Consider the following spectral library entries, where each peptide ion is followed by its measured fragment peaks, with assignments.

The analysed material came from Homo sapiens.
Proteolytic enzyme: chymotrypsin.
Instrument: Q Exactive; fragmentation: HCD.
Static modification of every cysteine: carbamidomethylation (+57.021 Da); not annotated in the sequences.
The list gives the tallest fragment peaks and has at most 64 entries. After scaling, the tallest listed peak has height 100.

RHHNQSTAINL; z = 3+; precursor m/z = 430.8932
> 120.0810 15
> 129.1023 100
> 132.1020 36 <y1>
> 136.0757 79
> 165.0546 20
> 166.0603 8
> 166.0862 9
> 173.1285 24
> 175.1191 9
> 182.0812 42
> 183.1128 11
> 190.6237 20
> 199.1803 20
> 201.1236 9
> 209.1035 17
> 212.0913 8
> 218.1500 15
> 226.1547 13
> 229.1167 9 <y2-NH3>
> 237.1346 9
> 246.1443 11 <y2>
> 294.1668 8 <b2>
> 311.1814 15
> 337.1674 27 <b5 2+>
> 338.1448 9
> 348.1902 20
> 371.6772 10 <b6-H2O 2+>
> 380.6835 15 <b6 2+>
> 381.2139 7
> 394.7135 8
> 409.1888 10
> 413.1942 33
> 422.2010 82 <b7-H2O 2+>
> 441.7437 10
> 444.7127 12
> 448.2368 7
> 449.2144 14
> 452.2318 8
> 452.7281 9
> 453.2330 10
> 457.7202 64 <b8-H2O 2+>
> 462.7667 13
> 466.7257 46 <b8 2+>
> 482.2701 10
> 498.2857 23
> 522.7446 7
> 523.2653 12 <b9 2+>
> 532.2806 29
> 554.8286 11
> 563.8326 17
> 579.3273 8
> 579.8179 8
> 580.3220 14
> 588.8224 48
> 595.3562 25
> 625.2603 10
> 696.3169 10
> 781.4233 7
> 788.3172 11
> 794.3436 11
> 796.4333 11
> 907.4308 9
> 909.5183 9
> 932.4441 14 <b8>
Assignment confidence: 0.99

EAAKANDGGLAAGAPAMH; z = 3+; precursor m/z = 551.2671
> 120.0810 7
> 129.0658 5 <internal AG>
> 129.1023 33
> 136.0757 12
> 143.0814 11 <internal AA>
> 155.0817 6
> 156.0767 59 <y1>
> 165.0545 6
> 166.0860 5
> 169.0971 12 <internal AP>
> 182.0810 12
> 185.1288 4 <internal LA>
> 186.1237 8
> 187.1438 8
> 200.1027 12 <internal AAG>
> 201.0867 5 <b2>
> 215.1387 7
> 226.1178 8 <internal GAP>
> 228.1074 11 <y4 2+>
> 229.1546 18
> 240.1343 5 <internal APA>
> 243.1469 5
> 269.1106 6
> 271.1402 7 <internal AAGA>
> 287.1174 32 <y2>
> 297.1557 10 <internal AGAP>
> 300.1373 8 <internal PAM>
> 358.1550 6 <y3>
> 368.1927 7
> 398.6809 5 <b9-H2O 2+>
> 407.6886 5 <b9 2+>
> 428.1959 11
> 437.1949 5 <y4-H2O>
> 450.2304 10
> 455.2071 100 <y4>
> 464.2291 10 <b10 2+>
> 471.2484 5
> 499.2314 10
> 500.2421 6
> 526.2417 14 <y5>
> 537.7995 8
> 542.3082 5
> 543.2489 11
> 583.2656 67 <y6>
> 614.2842 9
> 644.3506 5
> 654.3025 53 <y7>
> 656.3317 7
> 684.3540 5
> 692.8626 10
> 705.4715 5
> 711.4371 9
> 725.3389 31 <y8>
> 727.3702 12
> 736.3792 5
> 759.3509 5
> 778.3503 8
> 779.3338 13
> 796.3564 32 <b9-H2O>
> 814.3683 83 <b9>
> 887.3714 5
> 892.4140 6
> 909.4422 11 <b10-H2O>
> 927.4522 15 <b10>
Assignment confidence: 0.99

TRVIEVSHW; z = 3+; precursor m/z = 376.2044
> 120.0810 20
> 129.1022 14
> 130.0499 9
> 132.1020 20
> 136.0755 7
> 138.0660 6
> 159.0917 5 <W immonium>
> 166.0860 10
> 183.1127 12
> 183.1494 6
> 185.1650 6
> 188.0705 11
> 197.1034 11 <internal SH-CO>
> 197.1279 6
> 199.1804 24
> 205.0972 8 <y1>
> 208.0718 7
> 212.6551 6
> 215.1382 8
> 221.6601 39
> 225.0980 49 <internal SH>
> 227.1751 16
> 241.1293 31 <b2-NH3>
> 258.1558 65 <b2>
> 263.1402 9
> 264.6311 5 <y4 2+>
> 273.5013 6
> 306.1556 12 <internal VSH-H2O>
> 324.1393 5
> 324.1666 12 <internal VSH>
> 329.2293 30 <a3>
> 333.2001 5
> 341.2675 4
> 342.1551 42 <y2>
> 348.2057 9
> 348.5350 22
> 356.2408 5
> 357.2241 100 <b3>
> 358.2329 11
> 358.6936 10
> 359.1907 5
> 374.2496 7
> 400.7422 6
> 401.2356 19
> 407.2036 13
> 409.7471 5
> 411.1768 4 <y3-H2O>
> 414.7400 18
> 415.2356 18
> 423.7443 11
> 425.2766 4
> 429.1877 53 <y3>
> 435.1980 17
> 442.3127 24 <a4>
> 453.2077 10 <internal EVSH>
> 456.7550 11
> 470.3085 60 <b4>
> 488.2506 6
> 504.2886 4
> 528.2552 30 <y4>
> 571.3552 12 <a5>
> 599.3503 41 <b5>
> 639.2878 32 <y5-H2O>
> 657.2975 19 <y5>
Assignment confidence: 0.99